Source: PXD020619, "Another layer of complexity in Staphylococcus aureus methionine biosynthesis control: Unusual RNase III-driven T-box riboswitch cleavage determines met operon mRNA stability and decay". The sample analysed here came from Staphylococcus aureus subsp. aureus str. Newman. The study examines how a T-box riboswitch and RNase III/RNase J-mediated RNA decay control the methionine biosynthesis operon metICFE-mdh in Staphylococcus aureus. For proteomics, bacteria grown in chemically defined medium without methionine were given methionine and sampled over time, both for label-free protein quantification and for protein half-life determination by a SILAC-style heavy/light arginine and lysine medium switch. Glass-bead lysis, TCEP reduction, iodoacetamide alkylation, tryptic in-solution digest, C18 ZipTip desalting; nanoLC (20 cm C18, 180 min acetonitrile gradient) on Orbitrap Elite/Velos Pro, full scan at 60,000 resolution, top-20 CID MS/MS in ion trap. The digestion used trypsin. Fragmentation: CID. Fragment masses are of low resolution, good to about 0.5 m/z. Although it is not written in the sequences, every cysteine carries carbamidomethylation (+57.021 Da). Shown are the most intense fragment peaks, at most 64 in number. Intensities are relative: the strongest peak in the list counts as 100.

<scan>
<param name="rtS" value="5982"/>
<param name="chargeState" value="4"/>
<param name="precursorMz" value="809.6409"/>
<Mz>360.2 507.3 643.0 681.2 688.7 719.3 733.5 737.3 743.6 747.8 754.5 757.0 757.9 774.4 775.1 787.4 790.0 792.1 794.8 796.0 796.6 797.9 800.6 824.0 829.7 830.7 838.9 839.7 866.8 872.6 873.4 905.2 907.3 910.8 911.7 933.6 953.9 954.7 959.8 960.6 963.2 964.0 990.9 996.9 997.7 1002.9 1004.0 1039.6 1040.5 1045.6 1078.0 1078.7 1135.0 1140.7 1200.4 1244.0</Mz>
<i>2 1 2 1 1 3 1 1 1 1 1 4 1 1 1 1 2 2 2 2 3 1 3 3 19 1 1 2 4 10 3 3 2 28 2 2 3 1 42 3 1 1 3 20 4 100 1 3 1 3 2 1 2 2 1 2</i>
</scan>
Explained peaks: 1140.7 y10+; 719.3 y19+++; 757.0 y20+++ +I; 800.6 y21+++ +M; 829.7 y22+++ +S; 872.6 y23+++ +E; 910.8 y24+++ +N; 959.8 y25+++ +F; 1002.9 y26+++ +E; 1045.6 y27+++ +E; 873.4 b15++; 996.9 y26-H2O+++ or y26-NH3+++
Top hit: TEEFNESMINDIK[Label:13C(6)15N(2)]EGDK[Label:13C(6)15N(2)]VTGEVQQVEDK[Label:13C(6)15N(2)]
Probability correct: 99%
Molecular formula: C116[13C]18H215N29[15N]6O54S; Calculated mass: 3234.5300 Da; Precursor error: +1.4 ppm; Explained intensity: 75%; Bond coverage: 11 of 27; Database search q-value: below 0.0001; Source protein: Small ribosomal subunit protein bS1 (rpsA, Q99U14)